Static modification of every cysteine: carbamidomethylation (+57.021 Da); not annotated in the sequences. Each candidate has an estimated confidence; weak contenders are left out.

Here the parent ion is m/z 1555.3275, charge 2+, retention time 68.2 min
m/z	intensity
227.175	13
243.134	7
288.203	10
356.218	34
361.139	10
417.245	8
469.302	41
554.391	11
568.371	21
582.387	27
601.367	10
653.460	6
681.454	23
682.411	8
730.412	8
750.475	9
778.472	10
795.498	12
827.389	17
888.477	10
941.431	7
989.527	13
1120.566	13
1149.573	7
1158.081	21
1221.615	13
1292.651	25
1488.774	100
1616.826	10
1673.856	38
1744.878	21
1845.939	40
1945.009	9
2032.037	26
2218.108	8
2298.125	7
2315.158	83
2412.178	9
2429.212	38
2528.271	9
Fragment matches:
m/z 1488.77: y14
m/z 2315.16: y23
m/z 469.30: b4
m/z 1845.94: y18
m/z 1673.86: y16
m/z 2429.21: y24
m/z 356.22: b3
m/z 582.39: b5
m/z 2032.04: y20
m/z 1292.65: y12
m/z 681.45: b6
m/z 1158.08: y23++
m/z 1744.88: y17
m/z 1120.57: y10
m/z 1221.62: y11
m/z 989.53: y9
m/z 227.18: b2
m/z 795.50: b7
m/z 554.39: a5
m/z 601.37: y5
m/z 888.48: y8
m/z 1616.83: y15
m/z 288.20: y2
m/z 778.47: b7-NH3
m/z 2528.27: y25
m/z 1945.01: y19
m/z 2412.18: y24-NH3
m/z 417.25: y3
m/z 730.41: y6
m/z 2218.11: y22
m/z 1149.57: y23-NH3++
m/z 243.13: LE internal
m/z 2298.13: y23-NH3
m/z 653.46: a6
Candidate peptides:
- LLELLVNPGESVTAGQPVATMTSAELAELR [99%]
Monoisotopic mass: 3108.6377 Da; Intensity explained: 91%; Bond coverage: 23 of 29; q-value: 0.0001; Source protein: Slr6042 protein (slr6042, Q6YRW2); Species: Synechocystis sp.; Observed mass: 3108.640 Da

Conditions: Sample from Synechocystis sp. PCC 6803 substr. GT-I. Experimental condition: strain: PCC 6803 substrain GT-I; material: cells; medium: BG-11; setting: turbidostat photobioreactor, artificial day-night light regime, 7% CO2. Peptides were produced with trypsin as the protease. Mass spectrometer: Q Exactive HF. Fragmentation method: HCD.